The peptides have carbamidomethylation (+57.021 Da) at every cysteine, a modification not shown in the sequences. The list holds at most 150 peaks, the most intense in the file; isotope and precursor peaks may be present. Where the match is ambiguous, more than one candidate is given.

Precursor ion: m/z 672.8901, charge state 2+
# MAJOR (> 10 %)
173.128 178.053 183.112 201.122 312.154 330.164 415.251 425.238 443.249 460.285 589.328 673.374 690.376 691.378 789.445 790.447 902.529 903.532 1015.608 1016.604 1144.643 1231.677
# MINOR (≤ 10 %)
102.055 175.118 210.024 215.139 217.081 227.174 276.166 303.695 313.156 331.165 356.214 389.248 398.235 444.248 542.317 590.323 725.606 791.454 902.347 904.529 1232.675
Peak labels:
ion	m/z
Imm-E	102.055
a2	173.128
y1	175.118
b2-H2O	183.112
b2	201.122
int(LT)	215.139
int(SE)	217.081
int(LL)	227.174
y2	276.166
b3-H2O	312.154
b3-H2O iso1	313.156
b3	330.164
b3 iso1	331.165
int(ELL)	356.214
y3	389.248
a4	415.251
b4-H2O	425.238
b4	443.249
b4 iso1	444.248
y4	460.285
y5	589.328
y6	690.376
y6 iso1	691.378
y7	789.445
y7 iso1	790.447
y7 iso2	791.454
y8	902.529
y8 iso1	903.532
y8 iso2	904.529
y9	1015.608
y9 iso1	1016.604
y10	1144.643
y11	1231.677
y11 iso1	1232.675
Sequences that fit:
1. ISELLVTEALTR (prob. 99%)
Molecular formula: C59H105N15O20
Explained intensity: 90%
Backbone bonds with an ion: 11 of 11
Source protein: Large ribosomal subunit assembly factor BipA (bipA, A0A9R0P5I1)
Position in protein: 282-293
Protein's organism: Amycolatopsis mediterranei
Neutral mass: 1343.766 Da
Residues whose order the peaks leave open: none

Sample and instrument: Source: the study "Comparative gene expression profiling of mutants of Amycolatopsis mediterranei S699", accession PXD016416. The sample material stems from Amycolatopsis mediterranei S699. Conditions of this sample: material: cells. Enzymatic digestion was performed using trypsin. The instrument in this experiment was Q Exactive.